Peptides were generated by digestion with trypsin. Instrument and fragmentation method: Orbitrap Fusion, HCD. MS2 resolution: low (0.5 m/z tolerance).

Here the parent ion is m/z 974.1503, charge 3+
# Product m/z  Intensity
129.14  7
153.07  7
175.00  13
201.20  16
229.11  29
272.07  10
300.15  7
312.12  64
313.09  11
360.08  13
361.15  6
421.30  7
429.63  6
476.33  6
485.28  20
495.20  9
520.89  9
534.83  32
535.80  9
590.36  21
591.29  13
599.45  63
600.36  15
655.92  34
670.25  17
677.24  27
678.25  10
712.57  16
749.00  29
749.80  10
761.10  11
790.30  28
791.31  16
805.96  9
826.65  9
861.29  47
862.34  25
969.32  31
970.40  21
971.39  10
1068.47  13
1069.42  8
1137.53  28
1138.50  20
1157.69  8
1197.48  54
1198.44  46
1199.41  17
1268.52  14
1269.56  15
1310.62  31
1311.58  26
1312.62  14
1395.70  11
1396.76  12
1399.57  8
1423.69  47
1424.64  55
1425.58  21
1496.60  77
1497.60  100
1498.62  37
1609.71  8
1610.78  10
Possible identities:
1. DRPMAVNGQVEILPMMYLALSYDHR with an M+1 precursor	90%
Elemental formula: C128H203N35O37S3; Theoretical neutral mass: 2918.4241 Da; Explained intensity: 65%; Bonds covered: 16 of 24; Observed mass: 2919.429 Da (M+1 peak)
Fragment annotation:
* 175.00 = y1
* 272.07 = b2
* 312.12 = y2
* 421.30 = b8++
* 476.33 = b9-H2O++
* 485.28 = b9++
* 534.83 = b10++
* 590.36 = y4 or b11-H2O++
* 599.45 = b11++
* 655.92 = b12++
* 670.25 = b6
* 677.24 = y5
* 678.25 = y5 M+1
* 712.57 = b13++
* 749.00 = y12++
* 761.10 = b14++
* 790.30 = y6
* 791.31 = y6 M+1
* 826.65 = b15++
* 861.29 = y7
* 862.34 = y7 M+1
* 969.32 = b9
* 970.40 = b9 M+1
* 1068.47 = b10 or y18++
* 1137.53 = y9
* 1138.50 = y9 M+1
* 1197.48 = b11
* 1198.44 = b11 M+1
* 1268.52 = y10
* 1310.62 = b12
* 1311.58 = b12 M+1
* 1399.57 = y11
* 1423.69 = b13
* 1496.60 = y12
* 1609.71 = y13